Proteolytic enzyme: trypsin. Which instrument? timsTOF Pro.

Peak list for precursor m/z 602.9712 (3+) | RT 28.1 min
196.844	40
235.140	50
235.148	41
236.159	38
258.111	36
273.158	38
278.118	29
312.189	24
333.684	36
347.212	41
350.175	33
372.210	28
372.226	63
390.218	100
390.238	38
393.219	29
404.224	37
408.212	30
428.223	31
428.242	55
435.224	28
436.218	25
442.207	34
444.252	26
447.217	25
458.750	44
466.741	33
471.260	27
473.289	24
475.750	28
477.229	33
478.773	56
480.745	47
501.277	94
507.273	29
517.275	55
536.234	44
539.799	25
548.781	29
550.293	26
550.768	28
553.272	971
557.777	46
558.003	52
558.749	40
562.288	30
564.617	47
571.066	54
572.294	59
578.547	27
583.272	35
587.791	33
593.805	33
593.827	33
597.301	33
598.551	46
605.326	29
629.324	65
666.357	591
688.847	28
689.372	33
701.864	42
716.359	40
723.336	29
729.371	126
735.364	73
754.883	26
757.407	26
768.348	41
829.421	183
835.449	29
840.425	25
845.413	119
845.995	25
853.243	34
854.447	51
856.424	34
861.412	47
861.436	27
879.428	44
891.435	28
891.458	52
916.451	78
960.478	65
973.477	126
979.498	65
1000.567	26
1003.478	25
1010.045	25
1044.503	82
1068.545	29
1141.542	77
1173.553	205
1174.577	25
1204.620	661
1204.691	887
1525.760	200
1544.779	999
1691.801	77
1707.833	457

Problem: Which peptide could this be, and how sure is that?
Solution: VYSGKVEAGSYIYNTR (almost certain, 99%)

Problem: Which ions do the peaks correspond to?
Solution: a2 235.148 | internal SGK 273.158 | y5++ 333.684 | b3 350.175 | internal SGKV 372.226 | internal YSGK 436.218 | b10-H2O++ 480.745 | b5-H2O 517.275 | y4 553.272 | p-NH3+++ 597.301 | y5 666.357 | y13++ 729.371 | y6 829.421 | y15-H2O++ 845.413 | b9 891.458 | y7 916.451 | b10-H2O 960.478 | y8 973.477 | y9 1044.503 | b11 1141.542 | y10 1173.553 | y14 1544.779 | y15 1707.833

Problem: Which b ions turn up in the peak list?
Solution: b3, b9 and b11.

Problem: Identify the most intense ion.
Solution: m/z 1544.779 is y14: the last 14 residues (SGKVEAGSYIYNTR), charge 1+.

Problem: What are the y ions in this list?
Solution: y4, y5, y6, y7, y8, y9, y10, y13, y14 and y15.

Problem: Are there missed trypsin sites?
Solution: 1 found, after K5.